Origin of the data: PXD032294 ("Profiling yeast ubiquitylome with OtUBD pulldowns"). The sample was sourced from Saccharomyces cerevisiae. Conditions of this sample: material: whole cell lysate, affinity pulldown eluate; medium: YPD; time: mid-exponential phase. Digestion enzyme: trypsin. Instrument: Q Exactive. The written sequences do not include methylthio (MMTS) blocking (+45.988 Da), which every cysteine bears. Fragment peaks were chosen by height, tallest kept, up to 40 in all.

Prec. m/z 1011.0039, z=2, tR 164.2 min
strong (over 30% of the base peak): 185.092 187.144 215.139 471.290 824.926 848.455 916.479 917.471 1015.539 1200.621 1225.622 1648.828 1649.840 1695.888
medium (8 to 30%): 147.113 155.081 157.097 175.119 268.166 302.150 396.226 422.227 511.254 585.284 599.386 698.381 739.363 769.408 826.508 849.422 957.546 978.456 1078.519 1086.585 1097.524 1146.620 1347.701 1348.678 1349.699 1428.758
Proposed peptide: TSPSPGFFNAVFALYSSTK - secure
Mods: none
Theoretical neutral mass: 2019.9942 Da
Error: -0.5 ppm
Explained intensity: 32%
Backbone bonds with an ion: 11 of 18
Source protein: E3 ubiquitin-protein ligase listerin (RKR1, Q04781)
Residues: 348-366
Order not shown by the fragments: T1-S4, P5-F7, S16-T18
Peaks accounted for: {"147.113": "y1", "302.150": "internal PGF", "422.227": "y4", "585.284": "y5", "698.381": "y6", "739.363": "y13-NH3++", "769.408": "y7", "824.926": "y15++", "916.479": "y8", "1015.539": "y9", "1086.585": "y10", "1200.621": "y11", "1347.701": "y12", "1648.828": "y15", "1649.840": "y15 isotope"}